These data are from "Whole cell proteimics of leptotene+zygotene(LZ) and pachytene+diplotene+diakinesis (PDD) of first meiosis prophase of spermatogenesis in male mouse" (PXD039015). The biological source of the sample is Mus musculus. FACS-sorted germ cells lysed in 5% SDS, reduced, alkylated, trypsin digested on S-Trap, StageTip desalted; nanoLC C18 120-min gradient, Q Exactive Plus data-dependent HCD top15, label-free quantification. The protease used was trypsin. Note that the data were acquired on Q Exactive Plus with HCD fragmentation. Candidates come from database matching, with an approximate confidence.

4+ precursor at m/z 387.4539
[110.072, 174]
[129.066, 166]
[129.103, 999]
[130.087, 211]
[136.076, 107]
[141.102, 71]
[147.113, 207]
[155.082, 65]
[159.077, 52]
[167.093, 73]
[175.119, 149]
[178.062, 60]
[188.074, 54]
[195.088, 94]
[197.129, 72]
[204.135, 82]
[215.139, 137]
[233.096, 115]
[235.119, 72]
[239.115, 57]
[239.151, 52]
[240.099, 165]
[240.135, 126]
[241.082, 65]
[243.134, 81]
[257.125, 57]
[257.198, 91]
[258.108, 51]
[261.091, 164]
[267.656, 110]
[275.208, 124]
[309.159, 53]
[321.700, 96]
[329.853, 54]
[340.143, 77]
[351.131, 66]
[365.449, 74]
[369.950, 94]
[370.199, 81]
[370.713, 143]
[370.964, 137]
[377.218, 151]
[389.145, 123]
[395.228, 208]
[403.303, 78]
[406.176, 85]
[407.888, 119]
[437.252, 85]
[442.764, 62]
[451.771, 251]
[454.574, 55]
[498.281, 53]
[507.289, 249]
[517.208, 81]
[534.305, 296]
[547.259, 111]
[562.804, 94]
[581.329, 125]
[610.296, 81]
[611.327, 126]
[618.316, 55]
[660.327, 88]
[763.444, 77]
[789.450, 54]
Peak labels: y1-18 129.103, y7^2 451.771, y8-17^2 507.289, y1-17 130.087, y6^2 395.228, y1 147.113, b2 261.091, y2 275.208, b3 389.145, a2 233.096, y5-18^2 321.700, y2-18 257.198, b4 517.208, y3 403.303, y7-18^2 442.764, y6 789.450
Match: MEQQQLEEQKKK 0.99
Elemental formula: C64H111N19O23S
Theoretical neutral mass: 1545.7821 Da
Precursor mass error: +2.8 ppm
Share of listed intensity explained: 41%
Bond coverage: 8 of 11
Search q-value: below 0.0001
From protein: Lymphocyte-specific helicase (Hells, Q60848)
Residues: 70-81
Measured neutral mass: 1545.786 Da
Stretches of unproven order: M1-E2, E7-Q9